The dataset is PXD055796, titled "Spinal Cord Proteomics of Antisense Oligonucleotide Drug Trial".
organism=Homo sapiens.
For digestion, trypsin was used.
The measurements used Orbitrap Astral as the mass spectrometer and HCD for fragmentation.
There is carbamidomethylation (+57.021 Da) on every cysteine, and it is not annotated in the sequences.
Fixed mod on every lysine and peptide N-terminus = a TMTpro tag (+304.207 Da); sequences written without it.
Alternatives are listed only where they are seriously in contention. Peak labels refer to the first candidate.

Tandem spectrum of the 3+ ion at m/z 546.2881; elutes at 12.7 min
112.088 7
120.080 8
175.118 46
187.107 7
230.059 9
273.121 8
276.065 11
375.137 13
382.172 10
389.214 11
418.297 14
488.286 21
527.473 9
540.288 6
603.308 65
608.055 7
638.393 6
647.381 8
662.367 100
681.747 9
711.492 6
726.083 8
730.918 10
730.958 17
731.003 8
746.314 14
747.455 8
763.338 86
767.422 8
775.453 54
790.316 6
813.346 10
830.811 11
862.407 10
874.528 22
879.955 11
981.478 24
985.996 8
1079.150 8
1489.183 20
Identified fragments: immonium R-NH3 at 112.09, y1 at 175.12, y2-NH3 at 273.12, int CD at 276.07, y6++ at 382.17, y3 at 389.21, b1 at 418.30, y4 at 488.29, precursor-H2O+++ at 540.29, y5 at 603.31, b3 at 662.37, y6-NH3 at 746.31, a4 at 747.46, y6 at 763.34, b4 at 775.45, y7 at 862.41
Top candidate: LEDLVCDVVDR - 0.99
Modified residues: only the fixed ones
Calculated monoisotopic mass: 1635.8463 Da
Bond coverage: 8 of 10
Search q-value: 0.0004
Neutral mass: 1635.842 Da
Residues the ladder does not order: E2-D3, V9-D10